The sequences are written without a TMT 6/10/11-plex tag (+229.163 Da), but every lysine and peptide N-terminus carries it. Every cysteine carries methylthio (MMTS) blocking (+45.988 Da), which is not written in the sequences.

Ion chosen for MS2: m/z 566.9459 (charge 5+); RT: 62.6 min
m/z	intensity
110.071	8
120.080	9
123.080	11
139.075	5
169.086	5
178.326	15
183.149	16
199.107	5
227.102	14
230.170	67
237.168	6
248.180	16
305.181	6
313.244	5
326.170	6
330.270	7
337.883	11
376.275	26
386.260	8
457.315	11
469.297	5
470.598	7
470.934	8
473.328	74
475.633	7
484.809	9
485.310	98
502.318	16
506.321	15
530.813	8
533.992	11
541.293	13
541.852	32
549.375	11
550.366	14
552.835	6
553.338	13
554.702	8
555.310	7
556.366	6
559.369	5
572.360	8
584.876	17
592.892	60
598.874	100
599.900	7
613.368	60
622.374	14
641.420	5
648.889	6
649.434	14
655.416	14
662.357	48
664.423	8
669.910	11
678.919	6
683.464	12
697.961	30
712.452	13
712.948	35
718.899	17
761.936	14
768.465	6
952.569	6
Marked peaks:
m/z 376.28: y_1
m/z 473.33: y_2
m/z 237.17: y_2(2+)
m/z 683.46: y_4
m/z 549.38: y_6(2+)
m/z 592.89: y_7(2+)
m/z 649.43: y_8(2+)
m/z 697.96: y_9(2+)
m/z 555.31: b_6(2+)
m/z 662.36: b_8(2+)
m/z 718.90: b_9(2+)
m/z 541.29: b_4-H3PO4
m/z 506.32: b_6-H3PO4(2+)
m/z 613.37: b_8-H3PO4(2+)
m/z 669.91: b_9-H3PO4(2+)
m/z 326.17: int(DIP)
m/z 502.32: int(SGK)
m/z 572.36: int(KVD)
m/z 712.45: int(PISGK)
m/z 230.17: whole tag
Suggested sequence: AGS(ph)NLKVDIPISGKPLPK
Chance of being right: 99%
Modifications: phosphorylation on S3 | Formula: C115[13C]16H225N26[15N]4O35P | Monoisotopic mass: 2829.6904 Da | Backbone bonds with an ion: 9 of 17

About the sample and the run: The sample was obtained from Mus musculus. Sample conditions: strain: C57BL/6J; material: quadriceps muscle; extract: TiO2 phosphopeptide enrichment (acetyl-lysine flow-through); sex: female; mixed groups: young, aged, aged + Corylin, pooled reference. The sample was digested using trypsin. Tandem mass spectra were obtained on Orbitrap Fusion Lumos.